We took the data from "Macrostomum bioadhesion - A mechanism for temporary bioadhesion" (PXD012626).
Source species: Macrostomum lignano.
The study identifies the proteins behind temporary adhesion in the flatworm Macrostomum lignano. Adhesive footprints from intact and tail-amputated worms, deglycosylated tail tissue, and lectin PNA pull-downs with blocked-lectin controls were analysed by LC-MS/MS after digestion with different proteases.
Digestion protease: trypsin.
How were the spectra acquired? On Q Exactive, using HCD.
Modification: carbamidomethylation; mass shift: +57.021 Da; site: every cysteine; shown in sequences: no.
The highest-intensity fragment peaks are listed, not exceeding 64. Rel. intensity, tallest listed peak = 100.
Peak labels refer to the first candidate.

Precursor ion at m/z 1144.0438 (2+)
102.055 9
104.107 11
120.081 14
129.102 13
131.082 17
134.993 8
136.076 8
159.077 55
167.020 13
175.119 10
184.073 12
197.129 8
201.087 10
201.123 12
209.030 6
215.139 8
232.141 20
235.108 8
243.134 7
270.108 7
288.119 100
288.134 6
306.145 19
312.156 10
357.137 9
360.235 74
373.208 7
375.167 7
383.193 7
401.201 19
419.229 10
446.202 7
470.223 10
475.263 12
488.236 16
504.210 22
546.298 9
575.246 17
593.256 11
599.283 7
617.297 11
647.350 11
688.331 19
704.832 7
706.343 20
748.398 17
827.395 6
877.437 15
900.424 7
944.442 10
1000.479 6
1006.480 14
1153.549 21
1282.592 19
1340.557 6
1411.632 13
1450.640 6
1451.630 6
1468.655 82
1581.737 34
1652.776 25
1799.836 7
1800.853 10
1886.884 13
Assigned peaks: y3 360.235, y4 475.263, y5 546.298, y6 647.350, y7 748.398, y8 877.437, y9 1006.480, y10 1153.549, y11 1282.592, y12 1411.632, y13 1468.655, y14 1581.737, y15 1652.776, y16 1799.836, y16^2+ 900.424, y17 1886.884, y18^2+ 1000.479, b2 159.077, b3 288.119, b4 401.201, b5 488.236, b7 706.343, y1-18 129.102, y13-18 1450.640, y13-17 1451.630, b3-18 270.108, b4-18 383.193, b5-18 470.223, b6-18 617.297, b7-18 688.331, a2 131.082, a4 373.208, AE internal 201.087, IS internal 201.123, EI-28 internal 215.139, SF internal 235.108, EI internal 243.134, SFA-18 internal 288.134, SFA internal 306.145, ISFA internal 419.229, imm(E) 102.055, imm(F) 120.081, y16 M+1 1800.853
Match: SAEISFALGEEFEETTADGRK
P(correct): 99%
Modifications: none | Elemental formula: C98H151N25O38 | Calculated mass: 2286.0652 Da | Explained intensity: 79% | Cleavages seen: 17 of 20 | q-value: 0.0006 | Order taken from the database: S1-A2, G19-K21